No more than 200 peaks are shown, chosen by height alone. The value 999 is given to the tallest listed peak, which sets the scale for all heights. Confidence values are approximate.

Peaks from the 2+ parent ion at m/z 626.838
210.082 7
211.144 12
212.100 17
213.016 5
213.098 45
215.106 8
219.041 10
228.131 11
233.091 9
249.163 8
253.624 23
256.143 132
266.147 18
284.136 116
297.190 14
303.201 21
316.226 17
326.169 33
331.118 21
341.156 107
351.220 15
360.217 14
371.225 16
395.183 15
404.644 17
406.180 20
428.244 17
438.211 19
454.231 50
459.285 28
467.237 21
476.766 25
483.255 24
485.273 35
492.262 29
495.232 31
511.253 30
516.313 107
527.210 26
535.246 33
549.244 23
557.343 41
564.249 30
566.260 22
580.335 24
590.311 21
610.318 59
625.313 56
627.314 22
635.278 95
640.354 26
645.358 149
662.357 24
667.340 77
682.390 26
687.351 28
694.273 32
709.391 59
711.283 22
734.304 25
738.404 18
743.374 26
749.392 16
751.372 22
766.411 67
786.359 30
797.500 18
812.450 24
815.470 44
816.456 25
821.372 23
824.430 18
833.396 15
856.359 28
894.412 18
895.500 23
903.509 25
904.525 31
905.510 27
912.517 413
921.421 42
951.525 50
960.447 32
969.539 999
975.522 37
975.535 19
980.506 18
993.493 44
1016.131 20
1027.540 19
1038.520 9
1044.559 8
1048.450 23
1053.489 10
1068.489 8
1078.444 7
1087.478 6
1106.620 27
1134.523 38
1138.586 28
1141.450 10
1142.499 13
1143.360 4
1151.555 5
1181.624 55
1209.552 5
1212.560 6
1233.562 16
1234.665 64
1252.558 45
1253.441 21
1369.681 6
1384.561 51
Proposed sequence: [Delta:H(2)C(2)]-AWGPGLEGGVVGK
Reliability: 0.65
Other candidates: none close
Marked peaks:
256.14 → a2
284.14 → b2
303.20 → y3
341.16 → b3
438.21 → b4
454.23 → int(PGLEG)
459.29 → y5
467.24 → a5
476.77 → y11-17(2+)
485.27 → y11(2+)
495.23 → b5
511.25 → int(PGLEGG)
516.31 → y6
590.31 → b6-18
645.36 → y7
815.47 → y9
833.40 → b9-18
895.50 → y10-17
912.52 → y10
951.53 → y11-18
969.54 → y11
1138.59 → y12-17

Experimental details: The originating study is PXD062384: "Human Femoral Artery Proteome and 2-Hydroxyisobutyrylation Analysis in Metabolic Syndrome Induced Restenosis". Material from Homo sapiens was analysed. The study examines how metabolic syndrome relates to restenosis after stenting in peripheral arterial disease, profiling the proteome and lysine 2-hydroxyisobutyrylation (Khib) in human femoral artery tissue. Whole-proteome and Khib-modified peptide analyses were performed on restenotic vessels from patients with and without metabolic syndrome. The peptides come from proteins digested with trypsin. Acquired on timsTOF Pro. Charge deconvolution was applied to those fragments whose charge was readable.